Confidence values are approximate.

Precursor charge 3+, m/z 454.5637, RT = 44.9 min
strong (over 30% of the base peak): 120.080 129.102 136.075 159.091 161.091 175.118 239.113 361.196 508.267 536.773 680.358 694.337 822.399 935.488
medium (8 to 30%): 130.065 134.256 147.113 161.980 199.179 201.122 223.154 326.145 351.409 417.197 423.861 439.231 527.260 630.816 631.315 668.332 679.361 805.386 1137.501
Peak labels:
y(1) +R	175.118
y(2) +W	361.196
y(3) +F	508.267
y(4) +W	694.337
y(5) +Q	822.399
y(6) +I	935.488
y(7) 2+ +H	536.773
y(9) 2+ +ST	630.816
b(6)	668.332
y(5)-NH3	805.386
a(2)	161.091
int(TH)	239.113
int(STH)	326.145
Imm-F	120.080
Imm-W	159.091
y(9) 2+ isotope	631.315
Match: TSTHIQWFWR (0.99)
Elemental formula: C65H88N18O15
Precursor mass error: +1.2 ppm
From protein: HECT-type E3 ubiquitin transferase (eel-1, U4PBY0)
Residues: 4085-4094
Species: Caenorhabditis elegans
Residues whose order the peaks leave open: S2-T3

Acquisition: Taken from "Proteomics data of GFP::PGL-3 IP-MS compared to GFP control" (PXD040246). Derived from Caenorhabditis elegans. Recorded for this sample: material: embryos; treatment: heat stress (26 °C); extract: GFP-Trap immunoprecipitation. Enzyme: trypsin. Fragmentation: HCD; instrument: Orbitrap Exploris 480.